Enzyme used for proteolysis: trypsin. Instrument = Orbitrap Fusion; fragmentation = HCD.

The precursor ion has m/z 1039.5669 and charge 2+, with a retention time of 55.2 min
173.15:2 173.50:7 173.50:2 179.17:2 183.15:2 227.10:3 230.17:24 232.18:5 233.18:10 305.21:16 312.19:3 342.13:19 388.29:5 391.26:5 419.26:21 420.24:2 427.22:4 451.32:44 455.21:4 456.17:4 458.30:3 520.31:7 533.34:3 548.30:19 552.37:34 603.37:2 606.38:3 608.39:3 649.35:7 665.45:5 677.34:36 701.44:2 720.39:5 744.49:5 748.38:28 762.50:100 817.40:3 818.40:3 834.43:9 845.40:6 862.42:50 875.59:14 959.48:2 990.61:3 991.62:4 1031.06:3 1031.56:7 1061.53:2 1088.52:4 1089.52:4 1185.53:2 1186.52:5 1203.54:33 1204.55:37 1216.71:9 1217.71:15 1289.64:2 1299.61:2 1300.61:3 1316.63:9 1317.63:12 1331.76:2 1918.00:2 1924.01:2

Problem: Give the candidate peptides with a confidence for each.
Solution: [TMTpro]-NEEANPEDIPLTK[TMTpro] (99%)

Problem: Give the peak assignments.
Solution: 227.10 -> internal-PE, 305.21 -> intact tag, 312.19 -> internal-PLT, 342.13 -> internal-PED, 391.26 -> a(1), 419.26 -> b(1), 451.32 -> y(1), 455.21 -> internal-PEDI, 456.17 -> internal-NPED, 520.31 -> a(2), 548.30 -> b(2), 552.37 -> y(2), 649.35 -> a(3), 665.45 -> y(3), 677.34 -> b(3), 720.39 -> a(4), 744.49 -> y(4)-18, 748.38 -> b(4), 762.50 -> y(4), 834.43 -> a(5), 845.40 -> b(5)-17, 862.42 -> b(5), 875.59 -> y(5), 959.48 -> b(6), 990.61 -> y(6), 1031.06 -> precursor-17^2, 1031.56 -> precursor-17^2 M+1, 1088.52 -> b(7), 1089.52 -> b(7) M+1, 1185.53 -> b(8)-18, 1186.52 -> b(8)-17, 1203.54 -> b(8), 1204.55 -> b(8) M+1, 1216.71 -> y(8), 1299.61 -> b(9)-17, 1300.61 -> b(9)-17 M+1, 1316.63 -> b(9), 1317.63 -> b(9) M+1